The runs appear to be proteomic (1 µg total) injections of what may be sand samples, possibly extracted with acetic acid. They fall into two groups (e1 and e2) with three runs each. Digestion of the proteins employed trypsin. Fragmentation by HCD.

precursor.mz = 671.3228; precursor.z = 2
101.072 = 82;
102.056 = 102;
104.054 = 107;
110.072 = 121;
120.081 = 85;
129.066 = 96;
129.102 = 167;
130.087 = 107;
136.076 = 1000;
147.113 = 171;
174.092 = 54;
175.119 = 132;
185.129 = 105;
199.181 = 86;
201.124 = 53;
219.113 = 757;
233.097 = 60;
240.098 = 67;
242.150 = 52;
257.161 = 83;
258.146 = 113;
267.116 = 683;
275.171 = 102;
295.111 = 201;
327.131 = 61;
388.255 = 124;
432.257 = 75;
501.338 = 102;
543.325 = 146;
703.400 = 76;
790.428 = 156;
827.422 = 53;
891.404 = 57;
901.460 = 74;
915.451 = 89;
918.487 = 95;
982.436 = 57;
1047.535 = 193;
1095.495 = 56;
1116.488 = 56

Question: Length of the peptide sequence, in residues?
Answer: 11 residues in total.

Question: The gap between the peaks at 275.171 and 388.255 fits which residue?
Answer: The interval measures 113.084 and matches leucine or isoleucine (L/I), residue mass 113.084.

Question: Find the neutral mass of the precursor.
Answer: The m/z less the proton mass (1.00728), all multiplied by 2, is 1340.631 Da.

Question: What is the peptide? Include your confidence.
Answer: YMEQSSDLLQK
Probability correct: 99%

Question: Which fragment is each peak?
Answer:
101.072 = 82 [immonium Q];
102.056 = 102 [immonium E];
104.054 = 107 [immonium M];
110.072 = 121 [n/a];
120.081 = 85 [n/a];
129.066 = 96 [n/a];
129.102 = 167 [y1-H2O];
130.087 = 107 [y1-NH3];
136.076 = 1000 [immonium Y];
147.113 = 171 [y1];
174.092 = 54 [n/a];
175.119 = 132 [n/a];
185.129 = 105 [n/a];
199.181 = 86 [n/a];
201.124 = 53 [n/a];
219.113 = 757 [n/a];
233.097 = 60 [n/a];
240.098 = 67 [n/a];
242.150 = 52 [int(LQ)];
257.161 = 83 [y2-H2O];
258.146 = 113 [y2-NH3];
267.116 = 683 [a2];
275.171 = 102 [y2];
295.111 = 201 [b2];
327.131 = 61 [n/a];
388.255 = 124 [y3];
432.257 = 75 [n/a];
501.338 = 102 [y4];
543.325 = 146 [n/a];
703.400 = 76 [y6];
790.428 = 156 [y7];
827.422 = 53 [n/a];
891.404 = 57 [n/a];
901.460 = 74 [y8-NH3];
915.451 = 89 [n/a];
918.487 = 95 [y8];
982.436 = 57 [n/a];
1047.535 = 193 [y9];
1095.495 = 56 [n/a];
1116.488 = 56 [n/a]

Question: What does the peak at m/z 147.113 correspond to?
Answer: The signal at m/z 147.113 corresponds to y1, namely the last residue (K), charge 1+.

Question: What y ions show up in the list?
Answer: y1, y2, y3, y4, y6, y7, y8 and y9.

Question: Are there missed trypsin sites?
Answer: No, none.